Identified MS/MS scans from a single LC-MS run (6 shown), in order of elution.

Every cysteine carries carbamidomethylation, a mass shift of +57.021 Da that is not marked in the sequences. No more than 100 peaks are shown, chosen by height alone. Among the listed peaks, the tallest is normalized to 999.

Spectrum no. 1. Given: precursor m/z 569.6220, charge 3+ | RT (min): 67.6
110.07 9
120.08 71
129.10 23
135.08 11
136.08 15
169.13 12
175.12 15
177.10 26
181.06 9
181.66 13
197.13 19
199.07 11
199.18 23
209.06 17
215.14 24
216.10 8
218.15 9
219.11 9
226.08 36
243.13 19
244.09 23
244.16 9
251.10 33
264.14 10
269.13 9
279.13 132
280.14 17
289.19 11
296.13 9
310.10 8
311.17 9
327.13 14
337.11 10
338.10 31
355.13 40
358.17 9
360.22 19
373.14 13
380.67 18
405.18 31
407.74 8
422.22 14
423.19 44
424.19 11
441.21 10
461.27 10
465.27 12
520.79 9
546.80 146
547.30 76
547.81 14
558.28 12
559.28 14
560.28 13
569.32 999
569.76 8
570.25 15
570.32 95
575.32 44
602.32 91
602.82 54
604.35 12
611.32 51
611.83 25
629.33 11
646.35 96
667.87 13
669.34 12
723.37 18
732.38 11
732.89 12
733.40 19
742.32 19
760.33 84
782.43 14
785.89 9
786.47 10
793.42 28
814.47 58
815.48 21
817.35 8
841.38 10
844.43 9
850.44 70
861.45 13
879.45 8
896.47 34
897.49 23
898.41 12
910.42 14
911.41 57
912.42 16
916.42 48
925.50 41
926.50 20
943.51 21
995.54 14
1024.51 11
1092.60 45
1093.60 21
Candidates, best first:
  ENEIEPVNIRPHPY | very high, 99%
Modifications: none
Chemical formula: C76H115N21O24
Cleavages seen: 9 of 13
From protein: Glutamine synthetase (glnA1, P9WN39)
Specificity: one end was not made by the enzyme
Identified fragments:
* 546.80 = y9(2+)
* 279.13 = y2
* 602.32 = y10-H2O(2+)
* 547.30 = y9(2+) isotope
* 602.82 = y10-H2O(2+) isotope
* 611.32 = y10(2+)
* 1092.60 = y9
* 355.13 = b3-H2O
* 226.08 = b2-H2O
* 896.47 = y7
* 611.83 = y10(2+) isotope
* 244.09 = b2
* 1093.60 = y9 isotope
* 733.40 = y12(2+) 2nd isotope
* 723.37 = y12-H2O(2+)
* 280.14 = y2 isotope
* 136.08 = Y immonium
* 995.54 = y8
* 547.81 = y9(2+) 2nd isotope
* 782.43 = y6
* 373.14 = b3
* 667.87 = y11(2+)
* 669.34 = y5
* 732.89 = y12(2+) isotope
* 732.38 = y12(2+)
* 311.17 = PVN internal
* 110.07 = H immonium
* 216.10 = a2
* 879.45 = y7-NH3

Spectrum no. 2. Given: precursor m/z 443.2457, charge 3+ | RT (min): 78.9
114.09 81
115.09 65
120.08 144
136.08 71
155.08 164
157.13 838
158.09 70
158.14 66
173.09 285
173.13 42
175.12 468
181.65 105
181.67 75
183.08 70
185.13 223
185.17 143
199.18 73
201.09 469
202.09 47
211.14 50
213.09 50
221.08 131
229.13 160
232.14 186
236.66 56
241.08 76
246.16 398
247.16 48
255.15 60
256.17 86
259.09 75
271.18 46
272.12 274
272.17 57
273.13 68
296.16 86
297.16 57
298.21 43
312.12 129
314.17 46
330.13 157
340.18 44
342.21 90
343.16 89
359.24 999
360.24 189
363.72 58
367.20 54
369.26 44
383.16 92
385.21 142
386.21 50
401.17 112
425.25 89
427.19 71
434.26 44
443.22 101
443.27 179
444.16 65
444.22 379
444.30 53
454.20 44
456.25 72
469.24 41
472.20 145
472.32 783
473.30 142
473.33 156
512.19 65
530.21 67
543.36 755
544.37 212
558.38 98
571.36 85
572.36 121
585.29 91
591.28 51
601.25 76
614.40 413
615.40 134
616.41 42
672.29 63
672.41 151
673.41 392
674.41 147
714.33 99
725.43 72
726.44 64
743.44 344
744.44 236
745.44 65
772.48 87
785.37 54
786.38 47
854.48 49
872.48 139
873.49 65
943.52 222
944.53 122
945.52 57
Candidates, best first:
  AIAEAEEAALLAR | very high, 99%
Modifications: none
Chemical formula: C57H98N16O20
Cleavages seen: 11 of 12
From protein: NADH-quinone oxidoreductase subunit B (nuoB, P9WJH1)
Identified fragments:
* 359.24 = y3
* 157.13 = a2
* 472.32 = y4
* 543.36 = y5
* 201.09 = AE internal
* 175.12 = y1
* 614.40 = y6
* 246.16 = y2
* 743.44 = y7
* 173.09 = AE-CO internal
* 272.12 = AEA internal
* 744.44 = y7 isotope
* 185.13 = b2
* 943.52 = y9
* 544.37 = y5 isotope
* 360.24 = y3 isotope
* 229.13 = y2-NH3
* 330.13 = EAE internal
* 473.33 = y4 isotope
* 385.21 = b4
* 872.48 = y8
* 615.40 = y6 isotope
* 312.12 = EAE-H2O internal
* 944.53 = y9 isotope
* 401.17 = AEAE internal
* 714.33 = b7
* 585.29 = b6
* 342.21 = y3-NH3
* 256.17 = b3
* 296.16 = IAE-H2O internal
* 241.08 = EE-H2O internal
* 259.09 = EE internal
* 456.25 = b5
* 725.43 = y7-H2O
* 183.08 = AE-H2O internal
* 158.09 = y1-NH3
* 273.13 = AEA internal isotope
* 158.14 = a2 isotope
* 873.49 = y8 isotope
* 726.44 = y7-H2O isotope
* 236.66 = y4(2+)
* 367.20 = b4-H2O
* 785.37 = b8
* 386.21 = b4 isotope
* 854.48 = y8-H2O
* 247.16 = y2 isotope
* 202.09 = AE internal isotope
* 786.38 = b8 isotope
* 314.17 = IAE internal
* 298.21 = ALL internal
* 616.41 = y6 2nd isotope

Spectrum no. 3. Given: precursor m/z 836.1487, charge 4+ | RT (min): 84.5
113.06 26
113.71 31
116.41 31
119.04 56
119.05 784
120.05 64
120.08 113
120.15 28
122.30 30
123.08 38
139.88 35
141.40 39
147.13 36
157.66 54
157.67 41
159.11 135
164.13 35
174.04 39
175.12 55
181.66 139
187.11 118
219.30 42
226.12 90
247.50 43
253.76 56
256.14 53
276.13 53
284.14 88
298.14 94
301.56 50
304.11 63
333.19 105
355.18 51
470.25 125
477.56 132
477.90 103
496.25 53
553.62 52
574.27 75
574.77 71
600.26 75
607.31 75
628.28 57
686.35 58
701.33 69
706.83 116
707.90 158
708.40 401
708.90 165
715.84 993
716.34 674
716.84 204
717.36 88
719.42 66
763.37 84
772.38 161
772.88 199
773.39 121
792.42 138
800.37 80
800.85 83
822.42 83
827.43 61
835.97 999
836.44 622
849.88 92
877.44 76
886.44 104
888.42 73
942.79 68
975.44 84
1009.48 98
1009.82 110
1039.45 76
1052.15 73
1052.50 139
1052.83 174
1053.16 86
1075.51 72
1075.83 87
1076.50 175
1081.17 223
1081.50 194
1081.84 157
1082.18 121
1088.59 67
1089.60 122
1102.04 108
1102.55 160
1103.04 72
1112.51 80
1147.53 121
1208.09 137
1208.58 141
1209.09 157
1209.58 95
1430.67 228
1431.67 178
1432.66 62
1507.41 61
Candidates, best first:
  VSESDTVAHPDPSTFQVLPWATSSGHHHSAR selected as M+1 | very high, 98%
Modifications: none
Chemical formula: C145H214N44O48
Cleavages seen: 15 of 30
From protein: Glutamine synthetase (glnA2, P9WN37)
Identified fragments:
* 715.84 = y13(2+)
* 716.34 = y13(2+) isotope
* 1430.67 = y13
* 1081.17 = y30(3+)
* 716.84 = y13(2+) 2nd isotope
* 772.88 = y14(2+) isotope
* 1081.50 = y30(3+) isotope
* 1431.67 = y13 isotope
* 1076.50 = y10
* 772.38 = y14(2+)
* 1081.84 = y30(3+) 2nd isotope
* 1208.09 = y22(2+)
* 159.11 = a2
* 477.56 = y13(3+)
* 470.25 = y4
* 1147.53 = y11
* 1082.18 = y30(3+) 3rd isotope
* 187.11 = b2
* 706.83 = y13-H2O(2+)
* 120.08 = F immonium
* 1102.04 = y20(2+)
* 333.19 = y3
* 477.90 = y13(3+) isotope
* 298.14 = b3-H2O
* 849.88 = b16(2+)
* 284.14 = PW internal
* 975.44 = y9
* 763.37 = y14-H2O(2+)
* 877.44 = y16-NH3(2+)
* 574.27 = y11(2+)
* 607.31 = y5
* 888.42 = y8
* 574.77 = y11(2+) isotope
* 304.11 = SES internal
* 175.12 = y1
* 256.14 = PW-CO internal
* 276.13 = FQ internal

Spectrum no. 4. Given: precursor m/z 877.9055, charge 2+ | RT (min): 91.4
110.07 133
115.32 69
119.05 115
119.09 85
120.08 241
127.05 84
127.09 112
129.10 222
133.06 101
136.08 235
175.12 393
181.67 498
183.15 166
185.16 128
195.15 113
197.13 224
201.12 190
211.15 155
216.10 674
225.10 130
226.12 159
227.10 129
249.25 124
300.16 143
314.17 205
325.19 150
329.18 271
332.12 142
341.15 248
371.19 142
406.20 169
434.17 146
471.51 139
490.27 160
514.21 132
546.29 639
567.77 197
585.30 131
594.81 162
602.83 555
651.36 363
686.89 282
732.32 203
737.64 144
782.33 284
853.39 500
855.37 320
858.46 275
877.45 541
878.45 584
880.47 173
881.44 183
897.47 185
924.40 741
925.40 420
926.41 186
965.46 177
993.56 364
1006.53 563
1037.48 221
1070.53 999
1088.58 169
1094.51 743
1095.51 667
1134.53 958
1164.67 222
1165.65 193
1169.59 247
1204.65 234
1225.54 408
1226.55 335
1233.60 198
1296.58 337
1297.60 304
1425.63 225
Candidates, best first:
  SQIEAMGIAAFNDACR selected as M+1 | very high, 99%
Modifications: only the fixed ones
Chemical formula: C72H116N22O25S2
Cleavages seen: 10 of 15
From protein: Isoleucine--tRNA ligase (ileS, P9WFV3)
Identified fragments:
* 1094.51 = y10
* 924.40 = y8
* 216.10 = b2
* 1095.51 = y10 isotope
* 925.40 = y8 isotope
* 1225.54 = y11
* 175.12 = y1
* 1296.58 = y12
* 1226.55 = y11 isotope
* 782.33 = y6
* 329.18 = b3
* 120.08 = F immonium
* 1425.63 = y13
* 1037.48 = y9
* 314.17 = IEA internal
* 1233.60 = b12
* 926.41 = y8 2nd isotope
* 371.19 = QIE internal

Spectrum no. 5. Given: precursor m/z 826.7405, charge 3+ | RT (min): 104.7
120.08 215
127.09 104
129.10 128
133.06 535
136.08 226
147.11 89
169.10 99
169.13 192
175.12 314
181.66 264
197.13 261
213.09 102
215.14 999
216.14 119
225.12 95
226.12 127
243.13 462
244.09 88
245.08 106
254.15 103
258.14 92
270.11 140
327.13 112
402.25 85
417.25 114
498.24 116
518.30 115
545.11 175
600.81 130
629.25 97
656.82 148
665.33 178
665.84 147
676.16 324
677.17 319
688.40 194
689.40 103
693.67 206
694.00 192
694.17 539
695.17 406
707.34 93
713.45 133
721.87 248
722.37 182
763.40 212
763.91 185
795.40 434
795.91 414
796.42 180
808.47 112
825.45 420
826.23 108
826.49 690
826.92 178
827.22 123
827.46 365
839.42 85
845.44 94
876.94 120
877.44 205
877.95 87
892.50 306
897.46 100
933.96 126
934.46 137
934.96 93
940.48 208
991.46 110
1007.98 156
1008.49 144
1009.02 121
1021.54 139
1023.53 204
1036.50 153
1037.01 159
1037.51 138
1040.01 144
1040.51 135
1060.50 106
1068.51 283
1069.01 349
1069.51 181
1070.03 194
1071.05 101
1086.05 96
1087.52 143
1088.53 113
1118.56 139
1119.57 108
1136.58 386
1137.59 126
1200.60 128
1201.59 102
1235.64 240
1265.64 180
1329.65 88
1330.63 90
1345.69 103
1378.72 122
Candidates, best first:
  EIVGPDNYFLELM[+15.9949]DHGLTIER selected as M+1 | very high, 99%
Modifications: oxidation on M13
Chemical formula: C110H169N27O36S
Cleavages seen: 16 of 20
From protein: DNA polymerase III subunit alpha (dnaE1, P9WNT7)
Identified fragments:
* 215.14 = a2
* 243.13 = b2
* 795.40 = y13(2+)
* 795.91 = y13(2+) isotope
* 1069.01 = y18(2+) isotope
* 175.12 = y1
* 1068.51 = y18(2+)
* 721.87 = y12(2+)
* 136.08 = Y immonium
* 120.08 = F immonium
* 940.48 = y8
* 877.44 = y14(2+) isotope
* 688.40 = y6
* 722.37 = y12(2+) isotope
* 1069.51 = y18(2+) 2nd isotope
* 796.42 = y13(2+) 2nd isotope
* 665.33 = y11(2+)
* 656.82 = y11-NH3(2+)
* 665.84 = y11(2+) isotope
* 1040.01 = y17(2+)
* 1087.52 = y9
* 270.11 = GPD internal
* 934.46 = y15(2+) isotope
* 1040.51 = y17(2+) isotope
* 600.81 = y10(2+)
* 1200.60 = y10
* 933.96 = y15(2+)
* 876.94 = y14(2+)
* 216.14 = a2 isotope
* 518.30 = y4
* 417.25 = y3
* 1088.53 = y9 isotope
* 327.13 = PDN internal
* 991.46 = y16(2+)
* 254.15 = VGP internal
* 689.40 = y6 isotope
* 225.12 = b2-H2O
* 934.96 = y15(2+) 2nd isotope
* 707.34 = b7-H2O
* 1329.65 = y11

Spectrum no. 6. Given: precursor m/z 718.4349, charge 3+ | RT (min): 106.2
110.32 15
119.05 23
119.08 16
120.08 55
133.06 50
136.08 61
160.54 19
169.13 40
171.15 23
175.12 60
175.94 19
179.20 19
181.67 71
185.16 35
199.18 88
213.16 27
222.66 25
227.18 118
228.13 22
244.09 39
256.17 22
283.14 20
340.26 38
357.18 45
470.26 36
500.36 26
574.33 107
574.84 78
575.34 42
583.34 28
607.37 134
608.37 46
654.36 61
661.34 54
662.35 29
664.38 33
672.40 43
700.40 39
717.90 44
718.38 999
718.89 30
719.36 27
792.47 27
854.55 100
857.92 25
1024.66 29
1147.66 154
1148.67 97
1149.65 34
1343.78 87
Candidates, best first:
  LLLIDAGLPVPTTQIPVVHR selected as M+1 | high, 90%
Modifications: none
Chemical formula: C100H170N26O26
Cleavages seen: 6 of 19
From protein: Cullin, a subunit of E3 ubiquitin ligase (Rv3714c, O69681)
Identified fragments:
* 1147.66 = y10
* 607.37 = y5
* 227.18 = b2
* 574.33 = y10(2+)
* 1148.67 = y10 isotope
* 199.18 = a2
* 1343.78 = y12
* 574.84 = y10(2+) isotope
* 175.12 = y1
* 608.37 = y5 isotope
* 357.18 = IDAG internal
* 672.40 = y12(2+)
* 575.34 = y10(2+) 2nd isotope
* 244.09 = DAG internal
* 340.26 = b3

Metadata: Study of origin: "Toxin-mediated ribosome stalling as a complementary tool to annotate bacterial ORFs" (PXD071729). The sample under study is from Mycobacterium tuberculosis H37Rv. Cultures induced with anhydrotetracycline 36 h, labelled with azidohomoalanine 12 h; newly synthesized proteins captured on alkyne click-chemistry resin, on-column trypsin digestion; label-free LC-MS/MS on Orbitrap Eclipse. Digestion was done with trypsin. Analysis was carried out on Orbitrap Eclipse.